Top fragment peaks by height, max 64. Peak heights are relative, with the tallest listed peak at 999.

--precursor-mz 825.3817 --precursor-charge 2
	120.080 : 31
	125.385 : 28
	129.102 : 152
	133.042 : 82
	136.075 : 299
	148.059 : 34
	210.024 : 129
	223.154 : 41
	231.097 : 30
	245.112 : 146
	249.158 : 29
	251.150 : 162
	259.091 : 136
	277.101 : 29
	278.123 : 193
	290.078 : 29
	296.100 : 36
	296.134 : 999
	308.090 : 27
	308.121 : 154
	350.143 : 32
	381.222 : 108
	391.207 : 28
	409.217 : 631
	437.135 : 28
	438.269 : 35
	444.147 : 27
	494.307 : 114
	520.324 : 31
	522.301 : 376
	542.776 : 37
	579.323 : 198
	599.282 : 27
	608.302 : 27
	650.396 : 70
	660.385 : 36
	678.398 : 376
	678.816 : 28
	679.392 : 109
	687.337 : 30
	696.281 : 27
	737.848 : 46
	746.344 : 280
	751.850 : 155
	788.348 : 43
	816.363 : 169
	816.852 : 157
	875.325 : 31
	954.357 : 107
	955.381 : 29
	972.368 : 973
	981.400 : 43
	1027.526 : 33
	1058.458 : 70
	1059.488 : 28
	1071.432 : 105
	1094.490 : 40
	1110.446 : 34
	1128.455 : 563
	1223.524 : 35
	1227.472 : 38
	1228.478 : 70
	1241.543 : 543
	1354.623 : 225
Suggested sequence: SAHLLGVPHDGMGTEE [99%]
Calculated mass: 1648.7515 Da; Error: -1.6 ppm; Intensity explained: 71%; Bond coverage: 12 of 15; Precursor neutral mass: 1648.749 Da; Residues whose order the peaks leave open: S1-A2, H9-D10, G13-T14
Peak labels: 148.059: y1, 277.101: y2, 875.325: y8, 972.368: y9, 1071.432: y10, 1128.455: y11, 1241.543: y12, 1354.623: y13, 746.344: y14²⁺, 296.134: b3, 409.217: b4, 522.301: b5, 579.323: b6, 1027.526: b10, 542.776: b11²⁺, 608.302: b12²⁺, 687.337: b14²⁺, 751.850: b15²⁺, 259.091: y2-H2O, 954.357: y9-H2O, 1110.446: y11-H2O, 1223.524: y12-H2O, 278.123: b3-H2O, 391.207: b4-H2O, 660.385: b7-H2O, 381.222: a4, 494.307: a5, 223.154: int. HL-CO, 231.097: int. TE, 251.150: int. HL, 350.143: int. PHD

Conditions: Bottom-up proteomic characterization of crude venom from the Amazonian scorpion Tityus metuendus, part of a comparison of venoms from three Amazonian scorpion species with Tityus serrulatus as reference. This dataset holds a single run of T. metuendus venom digested with the multi-enzymatic limited digestion (MELD) protocol. Sample details: organism: Tityus metuendus; material: crude soluble venom; extract: multi-enzymatic limited digestion (trypsin, Glu-C, chymotrypsin); method: nanoLC-MS/MS, Q Exactive Plus, positive mode, DDA Top12. The peptide ions were fragmented by HCD.